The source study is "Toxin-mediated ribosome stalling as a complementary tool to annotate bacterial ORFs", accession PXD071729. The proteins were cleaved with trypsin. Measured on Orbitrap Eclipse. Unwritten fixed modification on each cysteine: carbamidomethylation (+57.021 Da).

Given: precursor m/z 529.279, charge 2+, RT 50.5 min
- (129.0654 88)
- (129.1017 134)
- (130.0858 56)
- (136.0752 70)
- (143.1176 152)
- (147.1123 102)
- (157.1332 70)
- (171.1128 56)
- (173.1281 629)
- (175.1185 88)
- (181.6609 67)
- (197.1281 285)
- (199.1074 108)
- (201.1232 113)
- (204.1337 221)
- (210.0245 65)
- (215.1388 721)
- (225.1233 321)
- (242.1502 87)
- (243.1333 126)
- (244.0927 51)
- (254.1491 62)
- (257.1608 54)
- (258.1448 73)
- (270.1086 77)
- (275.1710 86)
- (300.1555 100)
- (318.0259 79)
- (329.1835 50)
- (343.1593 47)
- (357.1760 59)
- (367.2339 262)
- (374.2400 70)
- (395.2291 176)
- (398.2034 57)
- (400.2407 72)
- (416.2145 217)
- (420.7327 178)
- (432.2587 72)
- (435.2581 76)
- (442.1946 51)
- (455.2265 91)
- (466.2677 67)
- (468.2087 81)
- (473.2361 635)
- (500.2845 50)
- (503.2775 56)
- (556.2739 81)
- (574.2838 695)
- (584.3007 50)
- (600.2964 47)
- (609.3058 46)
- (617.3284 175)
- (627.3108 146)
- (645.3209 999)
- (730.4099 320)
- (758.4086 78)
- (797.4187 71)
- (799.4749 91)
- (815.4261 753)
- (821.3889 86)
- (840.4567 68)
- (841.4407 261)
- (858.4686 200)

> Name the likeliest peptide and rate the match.
ELGLATGPDGK
Assignment confidence: 99%

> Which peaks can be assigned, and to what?
y7	645.3209
y9	815.4261
a2	215.1388
y6	574.2838
y5	473.2361
b2-H2O	225.1233
y2	204.1337
y4	416.2145
b4-H2O	395.2291
int. LG-CO	143.1176
y7-H2O	627.3108
y1-H2O	129.1017
b2	243.1333
y1	147.1123
b3	300.1555
y5-H2O	455.2265
int. GLA	242.1502
y6-H2O	556.2739
y8	758.4086
int. GPD	270.1086
y9-H2O	797.4187
b5-H2O	466.2677
y4-H2O	398.2034
y1-NH3	130.0858
int. LG	171.1128
Another precursor seems to contribute: SLQLNEVQK, charge 2, m/z 529.80; its peaks: b2 201.1232, y2 275.1710, b3 329.1835, y3 374.2400, y5 617.3284, y6 730.4099, y7 858.4686